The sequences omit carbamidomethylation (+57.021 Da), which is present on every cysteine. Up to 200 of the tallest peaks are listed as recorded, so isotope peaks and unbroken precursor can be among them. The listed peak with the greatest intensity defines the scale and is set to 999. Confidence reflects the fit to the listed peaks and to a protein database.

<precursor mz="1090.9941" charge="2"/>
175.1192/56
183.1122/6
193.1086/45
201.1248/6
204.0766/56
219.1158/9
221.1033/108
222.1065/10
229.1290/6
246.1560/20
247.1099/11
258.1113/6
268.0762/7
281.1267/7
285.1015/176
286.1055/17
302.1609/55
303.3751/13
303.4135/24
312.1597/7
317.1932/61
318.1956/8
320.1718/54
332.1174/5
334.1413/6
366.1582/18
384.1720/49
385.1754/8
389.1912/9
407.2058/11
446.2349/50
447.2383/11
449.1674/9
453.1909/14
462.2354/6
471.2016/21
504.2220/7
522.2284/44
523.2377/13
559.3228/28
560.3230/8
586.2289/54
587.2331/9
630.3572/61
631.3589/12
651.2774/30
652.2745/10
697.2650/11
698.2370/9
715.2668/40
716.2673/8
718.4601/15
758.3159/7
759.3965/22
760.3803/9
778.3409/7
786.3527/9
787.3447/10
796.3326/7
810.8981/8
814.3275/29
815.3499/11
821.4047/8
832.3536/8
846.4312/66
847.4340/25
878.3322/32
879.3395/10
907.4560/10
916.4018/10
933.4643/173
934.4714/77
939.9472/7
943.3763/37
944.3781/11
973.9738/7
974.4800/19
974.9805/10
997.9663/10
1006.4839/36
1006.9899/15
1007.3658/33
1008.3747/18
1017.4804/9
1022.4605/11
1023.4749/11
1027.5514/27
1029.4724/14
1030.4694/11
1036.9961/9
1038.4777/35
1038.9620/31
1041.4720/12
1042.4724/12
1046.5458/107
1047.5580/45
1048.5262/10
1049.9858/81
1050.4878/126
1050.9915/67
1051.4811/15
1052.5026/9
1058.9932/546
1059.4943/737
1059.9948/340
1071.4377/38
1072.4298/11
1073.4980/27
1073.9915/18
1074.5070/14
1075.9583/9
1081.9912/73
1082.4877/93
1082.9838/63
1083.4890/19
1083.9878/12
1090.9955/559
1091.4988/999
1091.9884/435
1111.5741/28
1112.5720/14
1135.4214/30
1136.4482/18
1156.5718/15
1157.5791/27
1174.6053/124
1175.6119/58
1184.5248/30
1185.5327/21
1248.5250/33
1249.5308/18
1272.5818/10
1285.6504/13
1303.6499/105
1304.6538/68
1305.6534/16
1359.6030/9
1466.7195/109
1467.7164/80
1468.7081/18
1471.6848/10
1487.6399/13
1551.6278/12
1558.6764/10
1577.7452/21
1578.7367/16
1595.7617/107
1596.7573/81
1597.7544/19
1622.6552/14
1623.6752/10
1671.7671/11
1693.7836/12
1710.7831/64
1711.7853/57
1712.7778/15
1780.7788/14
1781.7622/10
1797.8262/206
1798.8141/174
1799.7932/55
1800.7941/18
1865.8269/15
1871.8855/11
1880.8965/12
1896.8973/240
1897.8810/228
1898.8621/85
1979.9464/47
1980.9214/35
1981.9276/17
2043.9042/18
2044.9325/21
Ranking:
  HM[+15.9949]VSDEYEQLSSEALEAAR	0.99
PTMs: oxidation on M2
Formula: C90H141N25O36S
Mass error: +2.0 ppm
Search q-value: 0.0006
Specificity: one end was not made by the enzyme
Order not shown by the fragments: none
Fragment annotation:
mz,ion
175.1192,y1
183.1122,internal-LS-H2O
201.1248,internal-LS
219.1158,internal-M[+15.9949]V-CO
221.1033,b2-CH4SO
222.1065,b2-CH4SO+i
229.1290,y2-NH3
246.1560,y2
247.1099,internal-M[+15.9949]V
285.1015,b2
286.1055,b2+i
317.1932,y3
318.1956,y3+i
320.1718,b3-CH4SO
334.1413,internal-M[+15.9949]VS
366.1582,b3-H2O
384.1720,b3
385.1754,b3+i
407.2058,b4-CH4SO
446.2349,y4
447.2383,y4+i
449.1674,internal-M[+15.9949]VSD
453.1909,b4-H2O
471.2016,b4
522.2284,b5-CH4SO
559.3228,y5
560.3230,y5+i
586.2289,b5
587.2331,b5+i
630.3572,y6
631.3589,y6+i
651.2774,b6-CH4SO
697.2650,b6-H2O
715.2668,b6
716.2673,b6+i
759.3965,y7
846.4312,y8
847.4340,y8+i
878.3322,b7
879.3395,b7+i
933.4643,y9
934.4714,y9+i
939.9472,y17-H2O(2+)
943.3763,b8-CH4SO
944.3781,b8-CH4SO+i
1007.3658,b8
1008.3747,b8+i
1022.4605,y18(2+)
1046.5458,y10
1047.5580,y10+i
1058.9932,prec-CH4SO(2+)
1059.4943,prec-CH4SO(2+)+i
1059.9948,prec-CH4SO(2+)+2i
1071.4377,b9-CH4SO
1081.9912,prec-H2O(2+)
1082.4877,prec-H2O(2+)+i
1082.9838,prec-H2O(2+)+2i
1083.4890,prec-H2O(2+)+3i
1090.9955,prec(2+)
1091.4988,prec(2+)+i
1157.5791,y11-NH3
1174.6053,y11
1175.6119,y11+i
1184.5248,b10-CH4SO
1185.5327,b10-CH4SO+i
1248.5250,b10
1249.5308,b10+i
1285.6504,y12-H2O
1303.6499,y12
1304.6538,y12+i
1305.6534,y12+2i
1466.7195,y13
1467.7164,y13+i
1468.7081,y13+2i
1551.6278,b13
1577.7452,y14-H2O
1578.7367,y14-H2O+i
1595.7617,y14
1596.7573,y14+i
1597.7544,y14+2i
1622.6552,b14
1710.7831,y15
1711.7853,y15+i
1712.7778,y15+2i
1780.7788,y16-NH3
1797.8262,y16
1800.7941,b16-CH4SO
1896.8973,y17
2043.9042,y18

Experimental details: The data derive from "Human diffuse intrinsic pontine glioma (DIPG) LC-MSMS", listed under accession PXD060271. Origin (species): Homo sapiens. The digesting enzyme was trypsin. Tandem mass spectra were obtained on Q Exactive HF by means of HCD fragmentation.